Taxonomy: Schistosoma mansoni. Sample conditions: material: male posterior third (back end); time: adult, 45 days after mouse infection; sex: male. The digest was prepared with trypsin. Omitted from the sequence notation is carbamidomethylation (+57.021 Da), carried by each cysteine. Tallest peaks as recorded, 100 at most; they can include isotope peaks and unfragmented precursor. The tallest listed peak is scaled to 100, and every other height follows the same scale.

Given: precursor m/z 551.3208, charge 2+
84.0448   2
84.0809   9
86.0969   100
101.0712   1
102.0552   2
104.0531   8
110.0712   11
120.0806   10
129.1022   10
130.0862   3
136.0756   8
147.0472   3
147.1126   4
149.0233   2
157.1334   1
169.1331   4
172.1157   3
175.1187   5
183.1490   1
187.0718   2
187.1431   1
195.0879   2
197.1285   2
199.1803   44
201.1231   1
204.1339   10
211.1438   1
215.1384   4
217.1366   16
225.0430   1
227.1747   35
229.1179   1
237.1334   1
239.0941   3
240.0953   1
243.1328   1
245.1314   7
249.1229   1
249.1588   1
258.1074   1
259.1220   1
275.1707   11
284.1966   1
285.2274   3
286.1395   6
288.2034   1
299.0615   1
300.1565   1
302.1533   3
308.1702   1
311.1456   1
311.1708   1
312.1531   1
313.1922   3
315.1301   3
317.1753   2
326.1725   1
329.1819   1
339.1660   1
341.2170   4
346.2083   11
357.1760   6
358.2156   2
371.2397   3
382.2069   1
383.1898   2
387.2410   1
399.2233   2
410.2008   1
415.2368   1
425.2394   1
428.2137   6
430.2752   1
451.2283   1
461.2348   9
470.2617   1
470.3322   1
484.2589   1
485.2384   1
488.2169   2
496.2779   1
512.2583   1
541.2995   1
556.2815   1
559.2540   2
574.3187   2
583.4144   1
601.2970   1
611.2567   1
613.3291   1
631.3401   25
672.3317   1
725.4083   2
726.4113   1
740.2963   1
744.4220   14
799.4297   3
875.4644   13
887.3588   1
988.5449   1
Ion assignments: y1 +K (147.1126), y2 +G (204.1339), y3 +A (275.1707), y4 +A (346.2083), y5 +D (461.2348), y6 +L (574.3187), y7 +G (631.3401), y8 +I (744.4220), y9 +M (875.4644), y10 +L (988.5449), b2 +IL (227.1747), b3 +M (358.2156), y1-H2O (129.1022), y1-NH3 (130.0862), y4-NH3 (329.1819), y7-H2O (613.3291), a2 (199.1803), int. DA (187.0718), int. LD-CO (201.1231), int. LM-CO (217.1366), int. LD (229.1179), int. LM (245.1314), int. DAA (258.1074), int. IGL (284.1966), int. GLD (286.1395), int. LDA (300.1565), int. MIG (302.1533), int. DAAG (315.1301), int. GLDA (357.1760), int. IGLD (399.2233), int. LMIG (415.2368), imm. K-NH3 (84.0809), imm. L/I (86.0969), imm. M (104.0531)
Call: ILMIGLDAAGK
Posterior probability: 70%
Competing matches: ILMLGLDAAGK - 30%
These differ only by I and L, which have the same mass.